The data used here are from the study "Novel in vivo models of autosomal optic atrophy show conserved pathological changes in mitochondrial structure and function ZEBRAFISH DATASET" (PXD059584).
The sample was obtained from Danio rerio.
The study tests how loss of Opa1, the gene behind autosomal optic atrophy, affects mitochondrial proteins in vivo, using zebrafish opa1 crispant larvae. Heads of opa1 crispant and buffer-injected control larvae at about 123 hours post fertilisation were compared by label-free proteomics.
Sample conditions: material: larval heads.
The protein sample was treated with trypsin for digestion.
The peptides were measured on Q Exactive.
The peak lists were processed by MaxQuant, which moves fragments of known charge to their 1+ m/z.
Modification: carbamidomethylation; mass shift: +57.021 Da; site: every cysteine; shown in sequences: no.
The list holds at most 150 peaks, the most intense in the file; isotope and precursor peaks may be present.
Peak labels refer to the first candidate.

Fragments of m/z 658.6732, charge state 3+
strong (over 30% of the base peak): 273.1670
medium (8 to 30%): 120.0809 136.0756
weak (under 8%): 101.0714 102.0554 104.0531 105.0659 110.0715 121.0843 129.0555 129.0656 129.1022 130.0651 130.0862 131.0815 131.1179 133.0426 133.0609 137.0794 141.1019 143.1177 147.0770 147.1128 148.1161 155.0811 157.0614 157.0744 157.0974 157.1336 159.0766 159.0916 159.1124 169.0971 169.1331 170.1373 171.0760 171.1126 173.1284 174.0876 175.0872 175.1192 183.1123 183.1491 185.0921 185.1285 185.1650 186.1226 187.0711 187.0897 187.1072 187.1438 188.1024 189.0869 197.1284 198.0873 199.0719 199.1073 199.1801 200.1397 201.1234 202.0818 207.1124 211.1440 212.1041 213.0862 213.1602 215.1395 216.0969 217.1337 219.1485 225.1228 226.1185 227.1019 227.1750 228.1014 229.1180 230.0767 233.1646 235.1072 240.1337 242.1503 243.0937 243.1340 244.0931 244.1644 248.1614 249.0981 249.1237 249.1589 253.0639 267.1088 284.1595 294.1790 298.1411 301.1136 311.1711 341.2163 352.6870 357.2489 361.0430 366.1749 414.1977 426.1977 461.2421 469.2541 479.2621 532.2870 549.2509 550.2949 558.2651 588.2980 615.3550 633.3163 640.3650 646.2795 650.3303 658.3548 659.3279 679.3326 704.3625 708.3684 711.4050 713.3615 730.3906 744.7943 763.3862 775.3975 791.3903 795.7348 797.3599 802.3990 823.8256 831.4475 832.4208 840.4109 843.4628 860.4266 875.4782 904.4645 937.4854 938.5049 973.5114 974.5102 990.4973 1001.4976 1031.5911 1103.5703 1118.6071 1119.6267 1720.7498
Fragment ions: [(147.11, "y1 +K"), (704.36, "y6"), (352.69, "y6^2+"), (775.40, "y7 +A"), (1001.50, "y9 +PE"), (267.11, "b2 +EH"), (366.17, "b3 +V"), (479.26, "b4 +L"), (240.13, "b4^2+"), (550.29, "b5 +A"), (713.36, "b6 +Y"), (860.43, "b7 +F"), (973.51, "b8 +L"), (129.10, "y1-H2O"), (130.09, "y1-NH3"), (640.37, "y6-CH4SO"), (711.41, "y7-CH4SO"), (249.10, "b2-H2O"), (461.24, "b4-H2O"), (532.29, "b5-H2O"), (102.06, "a1"), (298.14, "int PEA"), (104.05, "M immonium"), (110.07, "H immonium"), (120.08, "F immonium"), (136.08, "Y immonium"), (121.08, "F immonium 13C"), (137.08, "Y immonium 13C"), (148.12, "y1 13C")]
Sequences that fit: {"EHVLAYFLPEAPAEM(+15.99)LK": 0.90}
Monoisotopic mass: 1972.9968 Da
Error: +0.5 ppm
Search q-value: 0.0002
Source protein: DNA replication licensing factor MCM2 (mcm2, A0A0R4IF65)
Residues: 229-245
Order taken from the database: E1-H2, P9-E10, P12-L16